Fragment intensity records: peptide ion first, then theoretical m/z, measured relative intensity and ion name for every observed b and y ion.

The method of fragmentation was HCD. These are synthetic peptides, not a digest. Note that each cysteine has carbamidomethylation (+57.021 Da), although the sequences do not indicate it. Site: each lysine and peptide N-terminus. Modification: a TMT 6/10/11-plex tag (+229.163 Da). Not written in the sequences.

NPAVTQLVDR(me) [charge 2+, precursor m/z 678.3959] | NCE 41
189.135 999 (y1); 344.213 839 (b1); 512.303 400 (b3); 1012.579 400 (y9); 611.371 310 (b4); 840.478 180 (b6); 712.419 140 (b5); 745.420 130 (y6); 844.489 100 (y7); 441.266 90 (b2);
915.526 70 (y8); 953.562 60 (b7); 304.162 50 (y2); 403.230 50 (y3); 516.314 50 (y4); 644.373 40 (y5); 1167.657 30 (b9); 1052.630 10 (b8)

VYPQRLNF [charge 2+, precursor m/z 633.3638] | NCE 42
492.302 999 (b2); 774.426 290 (y6); 437.261 210 (b5^2); 717.413 100 (b4); 280.129 50 (y2); 166.086 30 (y1); 549.314 30 (y4); 550.824 30 (b7^2); 329.239 20 (b1); 589.355 20 (b3);
677.373 20 (y5)

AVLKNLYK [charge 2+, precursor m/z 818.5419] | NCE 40
400.276 999 (b2); 376.276 949 (y1); 301.207 939 (b1); 984.661 669 (b5); 513.360 519 (b3); 539.339 490 (y2); 652.423 480 (y3); 870.618 460 (b4); 766.466 410 (y4); 1097.745 280 (b6);
1123.724 250 (y5); 1236.808 250 (y6); 492.834 190 (b5^2); 668.442 180 (y7^2); 1260.808 120 (b7); 1335.876 110 (y7); 549.376 100 (b6^2); 562.366 90 (y5^2); 618.908 90 (y6^2); 630.908 70 (b7^2);
435.812 60 (b4^2)

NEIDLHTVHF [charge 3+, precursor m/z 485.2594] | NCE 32
701.367 999 (b4); 473.256 370 (b2); 814.451 270 (b5); 303.145 220 (y2); 526.782 220 (b7^2); 476.258 160 (b6^2); 166.086 150 (y1); 320.664 150 (y5^2); 503.261 140 (y4); 640.320 110 (y5);
377.206 100 (y6^2); 586.340 90 (b3); 344.213 70 (b1); 402.214 40 (y3); 576.317 40 (b8^2); 868.431 40 (y7); 753.404 30 (y6); 951.510 20 (b6); 1052.557 20 (b7); 1151.626 10 (b8)

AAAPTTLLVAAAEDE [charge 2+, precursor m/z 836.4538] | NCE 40
742.430 999 (b6); 855.514 729 (b7); 443.282 599 (b3); 968.598 280 (b8); 372.244 230 (b2); 263.087 180 (y2); 641.382 150 (b5); 148.060 100 (y1); 301.207 80 (b1); 1067.666 50 (b9);
540.334 20 (b4); 1138.703 20 (b10); 392.130 10 (y3)